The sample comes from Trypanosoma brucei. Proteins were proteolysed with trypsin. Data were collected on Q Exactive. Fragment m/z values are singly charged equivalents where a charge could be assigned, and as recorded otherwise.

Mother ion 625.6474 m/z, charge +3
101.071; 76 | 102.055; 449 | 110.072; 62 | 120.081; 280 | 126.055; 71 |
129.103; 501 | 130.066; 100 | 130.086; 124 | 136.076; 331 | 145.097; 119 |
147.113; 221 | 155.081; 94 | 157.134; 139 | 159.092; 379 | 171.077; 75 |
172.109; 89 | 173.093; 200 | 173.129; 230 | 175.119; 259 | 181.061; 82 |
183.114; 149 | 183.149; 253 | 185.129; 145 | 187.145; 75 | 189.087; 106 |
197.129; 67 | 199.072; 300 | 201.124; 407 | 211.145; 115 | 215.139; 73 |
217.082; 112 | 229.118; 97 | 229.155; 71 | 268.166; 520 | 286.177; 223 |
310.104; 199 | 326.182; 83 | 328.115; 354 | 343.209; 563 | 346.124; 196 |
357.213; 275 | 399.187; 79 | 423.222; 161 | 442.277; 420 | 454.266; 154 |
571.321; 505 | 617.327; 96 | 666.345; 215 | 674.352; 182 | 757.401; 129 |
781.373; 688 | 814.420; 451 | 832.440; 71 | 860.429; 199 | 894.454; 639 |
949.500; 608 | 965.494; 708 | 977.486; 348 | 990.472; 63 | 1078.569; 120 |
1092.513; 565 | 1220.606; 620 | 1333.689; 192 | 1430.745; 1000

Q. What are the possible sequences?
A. ESEVPLKDYGWEVPAR 99%

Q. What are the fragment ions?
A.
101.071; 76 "unassigned" | 102.055; 449 "a1" | 110.072; 62 "unassigned" | 120.081; 280 "unassigned" | 126.055; 71 "unassigned" |
129.103; 501 "unassigned" | 130.066; 100 "unassigned" | 130.086; 124 "unassigned" | 136.076; 331 "imm(Y)" | 145.097; 119 "unassigned" |
147.113; 221 "unassigned" | 155.081; 94 "unassigned" | 157.134; 139 "unassigned" | 159.092; 379 "imm(W)" | 171.077; 75 "unassigned" |
172.109; 89 "y3++" | 173.093; 200 "unassigned" | 173.129; 230 "unassigned" | 175.119; 259 "y1" | 181.061; 82 "unassigned" |
183.114; 149 "unassigned" | 183.149; 253 "int PL-CO" | 185.129; 145 "unassigned" | 187.145; 75 "unassigned" | 189.087; 106 "a2" |
197.129; 67 "int VP" | 199.072; 300 "b2-H2O" | 201.124; 407 "int EV-CO" | 211.145; 115 "int PL" | 215.139; 73 "unassigned" |
217.082; 112 "b2" | 229.118; 97 "int EV" | 229.155; 71 "unassigned" | 268.166; 520 "int VPA" | 286.177; 223 "unassigned" |
310.104; 199 "unassigned" | 326.182; 83 "y3-NH3" | 328.115; 354 "b3-H2O" | 343.209; 563 "y3" | 346.124; 196 "b3" |
357.213; 275 "int LKD" | 399.187; 79 "unassigned" | 423.222; 161 "unassigned" | 442.277; 420 "y4" | 454.266; 154 "int PLKD" |
571.321; 505 "y5" | 617.327; 96 "int PLKDY" | 666.345; 215 "unassigned" | 674.352; 182 "int PLKDYG" | 757.401; 129 "y6" |
781.373; 688 "unassigned" | 814.420; 451 "y7" | 832.440; 71 "unassigned" | 860.429; 199 "unassigned" | 894.454; 639 "unassigned" |
949.500; 608 "unassigned" | 965.494; 708 "unassigned" | 977.486; 348 "y8" | 990.472; 63 "unassigned" | 1078.569; 120 "unassigned" |
1092.513; 565 "y9" | 1220.606; 620 "y10" | 1333.689; 192 "y11" | 1430.745; 1000 "y12"

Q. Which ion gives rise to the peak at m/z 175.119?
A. The annotation at m/z 175.119 is y1, which stands for the last residue (R), charge 1+.